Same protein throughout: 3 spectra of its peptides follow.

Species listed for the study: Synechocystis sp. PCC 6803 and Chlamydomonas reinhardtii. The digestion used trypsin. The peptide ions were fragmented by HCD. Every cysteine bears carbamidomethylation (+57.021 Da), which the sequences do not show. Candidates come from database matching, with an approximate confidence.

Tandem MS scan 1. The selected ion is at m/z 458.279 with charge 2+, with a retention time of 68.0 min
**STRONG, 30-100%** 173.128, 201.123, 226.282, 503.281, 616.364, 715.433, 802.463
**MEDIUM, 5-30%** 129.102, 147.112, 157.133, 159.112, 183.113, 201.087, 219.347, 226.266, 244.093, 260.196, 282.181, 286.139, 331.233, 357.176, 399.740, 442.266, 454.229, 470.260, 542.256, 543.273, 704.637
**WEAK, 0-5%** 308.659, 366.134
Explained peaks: {"129.102": "y(1)-H2O", "147.112": "y(1)", "173.128": "a(2)", "183.113": "b(2)-H2O", "201.123": "b(2)", "244.093": "int(GDA)", "260.196": "y(2)", "282.181": "b(3)-H2O", "286.139": "int(LGD)", "331.233": "y(3)", "357.176": "int(LGDA)", "503.281": "y(5)", "616.364": "y(6)", "715.433": "y(7)", "802.463": "y(8)"}
Top candidate: ISVLGDALK
Chance of being right: 0.99
Not ruled out: none in contention

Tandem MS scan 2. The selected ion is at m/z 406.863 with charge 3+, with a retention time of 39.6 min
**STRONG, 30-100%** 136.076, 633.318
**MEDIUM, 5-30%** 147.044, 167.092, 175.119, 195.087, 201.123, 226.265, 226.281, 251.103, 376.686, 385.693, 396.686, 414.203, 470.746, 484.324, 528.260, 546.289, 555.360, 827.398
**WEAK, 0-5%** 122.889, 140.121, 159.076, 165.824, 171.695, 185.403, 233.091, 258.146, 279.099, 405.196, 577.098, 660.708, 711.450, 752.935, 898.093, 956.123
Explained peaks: {"136.076": "imm Y", "167.092": "int(GH-CO)", "175.119": "y(1)", "195.087": "int(GH)", "251.103": "a(2)", "279.099": "b(2)", "376.686": "y(6)-H2O++", "385.693": "y(6)++", "405.196": "y(7)-H2O++", "414.203": "y(7)++", "470.746": "y(8)++", "528.260": "y(9)++", "546.289": "y(4)", "633.318": "y(5)", "827.398": "y(7)"}
Top candidate: YDIGHSEIER
Chance of being right: 0.99
Not ruled out: none in contention

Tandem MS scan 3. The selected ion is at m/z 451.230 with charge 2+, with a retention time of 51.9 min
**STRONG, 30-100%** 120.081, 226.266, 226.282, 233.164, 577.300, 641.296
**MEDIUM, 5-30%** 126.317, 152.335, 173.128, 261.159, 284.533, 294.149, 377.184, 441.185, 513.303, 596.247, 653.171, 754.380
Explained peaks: {"120.081": "imm F", "233.164": "a(2)", "261.159": "b(2)", "294.149": "y(2)", "377.184": "y(3)-CH4SO", "441.185": "y(3)", "577.300": "y(5)-CH4SO", "641.296": "y(5)", "754.380": "y(6)"}
Top candidate: FLSLM(+15.99)M(+15.99)K
Chance of being right: 0.99
Not ruled out: none in contention

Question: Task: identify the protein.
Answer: Uncharacterized protein (CHLRE_05g234637v5, A8JE07, Chlamydomonas reinhardtii).

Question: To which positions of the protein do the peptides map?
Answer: ISVLGDALK (4-12), FLSLMMK (37-43), YDIGHSEIER (79-88).

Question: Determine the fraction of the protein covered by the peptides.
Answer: Of the 130 residues in the protein, the peptides cover 26, or 20%.